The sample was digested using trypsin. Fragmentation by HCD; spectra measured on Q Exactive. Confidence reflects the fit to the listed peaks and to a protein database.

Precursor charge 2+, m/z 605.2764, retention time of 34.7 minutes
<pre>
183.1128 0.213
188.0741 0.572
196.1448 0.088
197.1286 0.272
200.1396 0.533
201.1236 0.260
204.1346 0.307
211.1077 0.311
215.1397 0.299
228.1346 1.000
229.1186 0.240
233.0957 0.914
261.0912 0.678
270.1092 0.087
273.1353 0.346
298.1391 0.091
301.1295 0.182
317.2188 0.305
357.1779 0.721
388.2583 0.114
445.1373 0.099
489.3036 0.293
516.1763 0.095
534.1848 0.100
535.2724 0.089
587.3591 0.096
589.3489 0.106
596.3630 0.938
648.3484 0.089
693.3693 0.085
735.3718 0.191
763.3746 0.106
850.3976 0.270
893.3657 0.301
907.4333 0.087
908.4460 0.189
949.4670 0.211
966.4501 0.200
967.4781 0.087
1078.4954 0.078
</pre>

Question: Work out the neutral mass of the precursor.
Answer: 1208.538 Da, from (m/z − 1.00728) × 2.

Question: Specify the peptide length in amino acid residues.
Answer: Its length is 11 residues.

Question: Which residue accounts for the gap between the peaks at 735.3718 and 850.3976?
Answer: The gap comes to 115.0258. The residue that fits is aspartate (D), residue mass 115.0269.

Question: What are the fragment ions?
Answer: y2 +GK 204.1346, y3 +L 317.2188, y4 +A 388.2583, y5 +T 489.3036, y7 +MD 735.3718, y8 +D 850.3976, y9 +V 949.4670, b2 +ME 261.0912, a2 233.0957

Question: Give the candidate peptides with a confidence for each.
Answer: MEVDMDTALGK
Certainty: 99%

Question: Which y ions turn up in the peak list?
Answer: y2, y3, y4, y5, y7, y8 and y9.

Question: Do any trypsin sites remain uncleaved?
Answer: No, none.

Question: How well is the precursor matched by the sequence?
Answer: Theory gives m/z 605.2781; the error is then -2.9 ppm.

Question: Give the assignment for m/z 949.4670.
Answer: Peak m/z 949.4670 -> y9: the last 9 residues (VDMDTALGK), charge 1+.